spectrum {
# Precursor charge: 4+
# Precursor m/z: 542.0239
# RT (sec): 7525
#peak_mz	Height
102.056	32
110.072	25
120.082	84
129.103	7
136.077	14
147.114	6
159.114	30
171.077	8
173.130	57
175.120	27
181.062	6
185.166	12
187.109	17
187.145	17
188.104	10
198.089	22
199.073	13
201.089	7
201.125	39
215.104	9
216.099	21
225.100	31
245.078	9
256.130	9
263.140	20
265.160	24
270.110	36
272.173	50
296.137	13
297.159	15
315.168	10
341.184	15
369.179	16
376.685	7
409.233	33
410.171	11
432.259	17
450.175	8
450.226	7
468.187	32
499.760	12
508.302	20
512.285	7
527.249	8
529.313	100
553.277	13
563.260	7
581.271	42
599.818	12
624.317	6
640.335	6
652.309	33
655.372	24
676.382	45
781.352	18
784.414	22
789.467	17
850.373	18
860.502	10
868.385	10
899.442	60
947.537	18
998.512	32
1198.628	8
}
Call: SHAGDLAESVSLVDEFVHPR
How sure: very strong, 99%
Alternatives: none found
Calculated monoisotopic mass: 2164.0549 Da
Mass error: +5.3 ppm
Bonds covered: 16 of 19
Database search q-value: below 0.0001
Protein: Phenylalanine--tRNA ligase, mitochondrial (MSF1, Q5AD28)
Residues: 383-402
Observed mass: 2164.066 Da
Peaks accounted for: 120.08 (imm(F)), 899.44 (y7), 173.13 (internal SL-CO), 272.17 (y2), 581.27 (b6), 201.13 (internal SL), 409.23 (y3), 652.31 (b7), 468.19 (b5), 998.51 (y8), 102.06 (imm(E)), 225.10 (b2), 159.11 (internal SV-CO), 175.12 (y1), 110.07 (imm(H)), 655.37 (y5), 784.41 (y6), 508.30 (y4), 850.37 (b9-H2O), 781.35 (b8), 187.11 (internal SV), 296.14 (b3), 553.28 (a6), 599.82 (y10++), 499.76 (y8++), 868.39 (b9), 215.10 (internal VD), 245.08 (internal DE), 450.18 (b5-H2O), 1198.63 (y10), 563.26 (b6-H2O), 201.09 (internal AE), 450.23 (y7++), 624.32 (a7)

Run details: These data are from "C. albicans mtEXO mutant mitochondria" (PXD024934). organism=Candida albicans. Sample conditions: material: isolated mitochondria; extract: FASP trypsin digest. The protein sample was treated with trypsin for digestion. Which instrument and fragmentation? LTQ Orbitrap Elite and HCD.